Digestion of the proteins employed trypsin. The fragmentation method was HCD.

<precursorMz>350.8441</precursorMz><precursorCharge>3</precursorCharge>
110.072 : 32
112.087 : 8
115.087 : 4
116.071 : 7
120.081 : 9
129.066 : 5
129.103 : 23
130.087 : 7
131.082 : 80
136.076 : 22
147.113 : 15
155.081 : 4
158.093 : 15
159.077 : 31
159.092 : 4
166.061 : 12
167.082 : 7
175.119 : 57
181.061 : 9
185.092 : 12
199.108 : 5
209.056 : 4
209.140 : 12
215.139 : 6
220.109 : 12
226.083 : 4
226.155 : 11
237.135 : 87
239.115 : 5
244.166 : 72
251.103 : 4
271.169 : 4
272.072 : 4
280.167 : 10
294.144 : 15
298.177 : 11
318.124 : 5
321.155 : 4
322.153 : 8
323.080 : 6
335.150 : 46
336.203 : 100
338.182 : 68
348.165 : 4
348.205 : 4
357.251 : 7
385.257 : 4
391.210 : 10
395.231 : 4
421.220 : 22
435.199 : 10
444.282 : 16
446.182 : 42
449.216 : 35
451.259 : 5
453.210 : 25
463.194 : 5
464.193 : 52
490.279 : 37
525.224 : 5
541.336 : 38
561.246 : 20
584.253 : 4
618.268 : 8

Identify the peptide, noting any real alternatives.
- VHVPGPEC[Carbamidomethyl]R | 99%

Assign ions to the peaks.
b3 (336.203), b2 (237.135), y1 (175.119), y3 (464.193), y2 (335.150), y3-H2O (446.182), b5 (490.279), imm. H (110.072), y4 (561.246), y1-NH3 (158.093), a2 (209.140), internal HVPG (391.210), y5 (618.268), imm. R-NH3 (112.087), y2-NH3 (318.124), internal PG (155.081)

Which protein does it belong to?
BEN domain-containing protein 3 (BEND3, Q5T5X7), residues 660 to 668.

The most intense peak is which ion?
The peak at m/z 336.203 is assigned to b3, which represents the first 3 residues (VHV), charge 1+.

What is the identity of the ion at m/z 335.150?
The annotation at m/z 335.150 is y2, which stands for the last 2 residues (CR), charge 1+.